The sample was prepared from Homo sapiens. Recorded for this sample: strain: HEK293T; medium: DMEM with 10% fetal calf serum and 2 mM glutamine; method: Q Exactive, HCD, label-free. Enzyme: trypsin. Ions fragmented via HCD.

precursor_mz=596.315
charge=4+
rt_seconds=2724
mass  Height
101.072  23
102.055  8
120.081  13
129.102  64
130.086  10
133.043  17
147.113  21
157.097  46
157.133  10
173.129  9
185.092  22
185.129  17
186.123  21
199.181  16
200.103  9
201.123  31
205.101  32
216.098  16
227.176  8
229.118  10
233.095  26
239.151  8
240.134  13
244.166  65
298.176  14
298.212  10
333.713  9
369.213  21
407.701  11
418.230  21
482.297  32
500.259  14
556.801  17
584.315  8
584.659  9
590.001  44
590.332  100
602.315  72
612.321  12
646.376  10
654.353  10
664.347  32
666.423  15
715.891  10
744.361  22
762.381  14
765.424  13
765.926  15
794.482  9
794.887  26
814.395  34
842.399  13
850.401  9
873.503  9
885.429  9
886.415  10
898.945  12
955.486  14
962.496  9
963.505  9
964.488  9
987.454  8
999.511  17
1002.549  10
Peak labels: y1 +K = 147.113, y4 +PSS = 418.230, y6 +PS = 602.315, y8 +PD = 814.395, y8++ = 407.701, y10 +GK = 999.511, y10++ = 500.259, y11++ +I = 556.801, y13++ +SQ = 664.347, y14++ +C(cam) = 744.361, y15++ +T = 794.887, b2 +SP = 185.092, b3 +L = 298.176, b4 +A = 369.213, b5 +L = 482.297, b7 +LA = 666.423, b8 +Q = 794.482, y1-H2O = 129.102, y1-NH3 = 130.086, y12-NH3++ = 612.321, y16-NH3++ = 850.401, y17-H2O++ = 885.429, a2 = 157.097, internal LAL = 298.212, imm. Q = 101.072, imm. C(cam) = 133.043
Call: SPLALLAQTC(cam)SQIGKPDPSPSSK (0.99)
PTMs: carbamidomethylation on C10
Bonds covered: 14 of 22